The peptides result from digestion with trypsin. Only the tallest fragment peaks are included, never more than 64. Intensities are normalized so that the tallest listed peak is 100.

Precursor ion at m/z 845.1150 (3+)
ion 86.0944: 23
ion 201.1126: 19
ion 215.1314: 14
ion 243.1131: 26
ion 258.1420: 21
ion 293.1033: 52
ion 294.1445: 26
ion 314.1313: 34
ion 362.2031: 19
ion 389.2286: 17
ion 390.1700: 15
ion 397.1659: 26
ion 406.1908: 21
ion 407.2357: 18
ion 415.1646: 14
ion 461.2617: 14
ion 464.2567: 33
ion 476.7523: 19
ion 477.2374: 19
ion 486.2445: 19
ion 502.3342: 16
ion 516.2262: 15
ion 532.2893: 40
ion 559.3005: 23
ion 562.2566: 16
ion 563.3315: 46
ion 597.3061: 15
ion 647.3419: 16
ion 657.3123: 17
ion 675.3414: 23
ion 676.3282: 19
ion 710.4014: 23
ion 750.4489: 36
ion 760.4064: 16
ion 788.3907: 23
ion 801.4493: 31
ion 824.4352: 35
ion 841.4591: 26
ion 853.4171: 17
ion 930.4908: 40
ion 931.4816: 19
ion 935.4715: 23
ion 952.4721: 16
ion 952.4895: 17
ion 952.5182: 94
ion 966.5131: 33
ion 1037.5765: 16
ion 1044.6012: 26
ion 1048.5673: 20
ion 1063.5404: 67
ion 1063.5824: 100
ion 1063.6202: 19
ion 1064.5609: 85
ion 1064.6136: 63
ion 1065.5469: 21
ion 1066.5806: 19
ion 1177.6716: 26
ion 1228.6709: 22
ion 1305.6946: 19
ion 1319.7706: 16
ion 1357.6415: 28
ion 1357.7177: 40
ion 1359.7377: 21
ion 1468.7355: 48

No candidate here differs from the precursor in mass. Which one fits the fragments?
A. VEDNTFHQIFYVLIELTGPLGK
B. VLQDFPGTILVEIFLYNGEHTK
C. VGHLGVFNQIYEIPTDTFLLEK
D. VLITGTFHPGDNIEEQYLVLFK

Candidate C, VGHLGVFNQIYEIPTDTFLLEK. The number of matched b and y ions is 0 for A, 0 for B, 14 for C and 0 for D.

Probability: 99%
Fragment annotation:
- imm L/I, 86.0944
- y2-H2O+, 258.1420
- b4-H2O+, 389.2286
- b4+, 407.2357
- b5+, 464.2567
- b9++, 476.7523
- int DTFL, 477.2374
- y9++, 532.2893
- b6+, 563.3315
- b7+, 710.4014
- y6+, 750.4489
- b8+, 824.4352
- b9-NH3+, 935.4715
- b9+, 952.4895
- y8+, 966.5131
- b10-NH3+, 1048.5673
- y9+, 1063.5824
- b19-NH3++, 1064.5609
- b11+, 1228.6709
- y11+, 1305.6946
- y12+, 1468.7355